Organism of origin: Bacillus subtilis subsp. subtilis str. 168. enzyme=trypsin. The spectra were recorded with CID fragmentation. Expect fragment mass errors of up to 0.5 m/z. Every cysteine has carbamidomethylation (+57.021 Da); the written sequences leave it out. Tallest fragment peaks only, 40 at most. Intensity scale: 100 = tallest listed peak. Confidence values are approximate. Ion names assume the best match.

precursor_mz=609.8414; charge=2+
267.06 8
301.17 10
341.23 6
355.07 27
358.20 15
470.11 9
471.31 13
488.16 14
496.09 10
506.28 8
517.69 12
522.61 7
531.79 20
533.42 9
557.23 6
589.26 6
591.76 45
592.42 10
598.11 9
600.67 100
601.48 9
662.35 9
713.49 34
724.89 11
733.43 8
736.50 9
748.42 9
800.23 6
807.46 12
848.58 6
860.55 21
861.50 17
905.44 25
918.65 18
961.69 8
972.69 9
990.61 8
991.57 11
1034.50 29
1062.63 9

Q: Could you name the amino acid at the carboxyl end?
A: K, that is, lysine.

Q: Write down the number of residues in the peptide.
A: The peptide is 12 residues long.

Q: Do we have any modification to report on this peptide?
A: No, none to report.

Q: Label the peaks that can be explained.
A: 301.17 [y3+], 358.20 [y4+], 471.31 [y5+], 506.28 [b5+], 531.79 [y10++], 600.67 [prec-H2O++], 713.49 [y7+], 748.42 [b7+], 860.55 [y8+], 918.65 [b9+], 961.69 [y9+], 1062.63 [y10+]

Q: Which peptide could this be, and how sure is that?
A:
* GVTTFIEIGPGK (0.99)

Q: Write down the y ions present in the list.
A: y3, y4, y5, y7, y8, y9 and y10.

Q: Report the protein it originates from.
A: Malonyl CoA-acyl carrier protein transacylase (fabD, P71019), residues 268 to 279.

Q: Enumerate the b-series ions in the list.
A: b5, b7 and b9.